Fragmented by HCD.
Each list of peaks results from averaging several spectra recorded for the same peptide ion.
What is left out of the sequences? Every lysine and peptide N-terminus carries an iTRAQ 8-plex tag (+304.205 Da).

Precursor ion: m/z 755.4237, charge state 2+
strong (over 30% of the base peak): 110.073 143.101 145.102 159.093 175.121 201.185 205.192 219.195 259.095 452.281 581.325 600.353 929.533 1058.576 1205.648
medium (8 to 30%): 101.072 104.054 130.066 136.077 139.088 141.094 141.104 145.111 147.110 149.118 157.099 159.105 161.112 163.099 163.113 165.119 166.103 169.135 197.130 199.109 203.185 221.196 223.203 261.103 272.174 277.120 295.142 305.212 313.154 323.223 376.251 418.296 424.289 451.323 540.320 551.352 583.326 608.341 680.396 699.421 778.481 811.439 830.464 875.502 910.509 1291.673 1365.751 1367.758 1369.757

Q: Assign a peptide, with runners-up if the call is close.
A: FEVMVPGGTLR
Estimated confidence: 99%

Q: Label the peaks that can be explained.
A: y_1+ (175.121), b_1+ (452.281), y_6+ (600.353), y_10+ (1058.576), b_2+ (581.325), y_9+ (929.533), y_8+ (830.464), y_6-NH3+ (583.326), cleaved tag (305.212), b_4+ (811.439), b_3+ (680.396), a_1+ (424.289), imm(M) (104.054), b_5+ (910.509), y_7+ (699.421), int(PGGT) (313.154)

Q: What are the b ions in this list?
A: b1, b2, b3, b4 and b5.

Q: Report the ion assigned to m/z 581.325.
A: You are looking at b_2+ at m/z 581.325, which corresponds to the first 2 residues (FE), charge 1+.